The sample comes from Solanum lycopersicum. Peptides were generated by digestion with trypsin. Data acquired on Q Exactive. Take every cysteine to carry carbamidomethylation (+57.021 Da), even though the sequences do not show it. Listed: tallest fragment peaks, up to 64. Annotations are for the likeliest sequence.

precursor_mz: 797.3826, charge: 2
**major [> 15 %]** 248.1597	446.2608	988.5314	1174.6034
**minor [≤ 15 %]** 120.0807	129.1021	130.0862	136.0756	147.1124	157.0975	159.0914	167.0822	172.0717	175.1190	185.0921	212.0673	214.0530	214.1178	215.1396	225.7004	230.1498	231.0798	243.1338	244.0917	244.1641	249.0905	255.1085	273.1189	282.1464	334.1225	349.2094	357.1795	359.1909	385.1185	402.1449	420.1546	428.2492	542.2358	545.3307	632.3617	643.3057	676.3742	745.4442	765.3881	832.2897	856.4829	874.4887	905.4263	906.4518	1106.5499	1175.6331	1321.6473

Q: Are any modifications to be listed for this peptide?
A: Yes, the peptide is modified: oxidation on M4.

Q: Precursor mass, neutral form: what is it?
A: That works out to 1592.751 Da: (m/z − 1.00728) × 2.

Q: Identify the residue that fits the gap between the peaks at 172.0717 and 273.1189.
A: Observed difference: 101.0472. Matching residue: threonine (T). Residue mass: 101.0477.

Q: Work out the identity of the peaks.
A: y1-H2O = 129.1021; y1-NH3 = 130.0862; y1 = 147.1124; W immonium = 159.0914; b2 = 172.0717; int(EL-CO) = 215.1396; y2-H2O = 230.1498; int(TM[Oxidation]-H2O) = 231.0798; int(EL) = 243.1338; int(NE) = 244.0917; y2 = 248.1597; int(TM[Oxidation]) = 249.0905; b3-H2O = 255.1085; b3 = 273.1189; int(M[Oxidation]W) = 334.1225; y3 = 349.2094; int(NEL) = 357.1795; b4-H2O = 402.1449; b4 = 420.1546; y4-H2O = 428.2492; y4 = 446.2608; b5-CH4SO = 542.2358; y5 = 545.3307; y6 = 632.3617; y7 = 745.4442; p-CH4SO²⁺ = 765.3881; b7-NH3 = 832.2897; y8-H2O = 856.4829; y8 = 874.4887; y9 = 988.5314; y10 = 1174.6034; y11 = 1321.6473

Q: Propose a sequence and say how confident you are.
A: GNTM[Oxidation]WNELSVPTTK [almost certain]